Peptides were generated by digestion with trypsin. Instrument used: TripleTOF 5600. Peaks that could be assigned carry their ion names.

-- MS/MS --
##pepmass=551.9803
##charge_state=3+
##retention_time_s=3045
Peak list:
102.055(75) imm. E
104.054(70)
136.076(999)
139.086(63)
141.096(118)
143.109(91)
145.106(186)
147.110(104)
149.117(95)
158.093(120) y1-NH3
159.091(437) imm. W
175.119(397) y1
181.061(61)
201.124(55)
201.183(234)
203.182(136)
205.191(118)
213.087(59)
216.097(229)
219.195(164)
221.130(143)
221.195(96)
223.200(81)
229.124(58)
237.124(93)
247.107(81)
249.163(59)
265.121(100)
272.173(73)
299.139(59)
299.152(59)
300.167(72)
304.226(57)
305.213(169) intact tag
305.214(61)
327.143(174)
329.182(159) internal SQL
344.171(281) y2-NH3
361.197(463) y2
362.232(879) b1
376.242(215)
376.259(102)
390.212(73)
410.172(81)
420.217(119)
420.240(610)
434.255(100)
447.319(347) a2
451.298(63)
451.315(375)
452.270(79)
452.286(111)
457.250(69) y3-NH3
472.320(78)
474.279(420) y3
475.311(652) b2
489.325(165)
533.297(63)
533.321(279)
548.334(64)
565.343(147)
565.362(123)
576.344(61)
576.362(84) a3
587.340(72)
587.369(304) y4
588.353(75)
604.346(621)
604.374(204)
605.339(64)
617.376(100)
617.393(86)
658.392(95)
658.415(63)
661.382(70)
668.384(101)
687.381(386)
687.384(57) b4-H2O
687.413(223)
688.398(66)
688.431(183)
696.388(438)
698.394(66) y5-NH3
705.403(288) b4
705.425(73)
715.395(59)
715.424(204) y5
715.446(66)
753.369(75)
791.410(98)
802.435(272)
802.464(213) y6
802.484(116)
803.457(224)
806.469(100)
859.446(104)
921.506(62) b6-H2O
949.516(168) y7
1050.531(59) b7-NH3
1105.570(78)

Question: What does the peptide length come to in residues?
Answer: 11 residues in total.

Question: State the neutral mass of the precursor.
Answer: 1652.919 Da, calculated as (m/z − 1.00728) × 3.

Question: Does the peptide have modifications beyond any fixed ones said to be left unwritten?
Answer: Yes. To report: an iTRAQ 8-plex tag on the N-terminus.

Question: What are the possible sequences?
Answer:
- [iTRAQ8plex]-GLETFSQLIWR (0.98)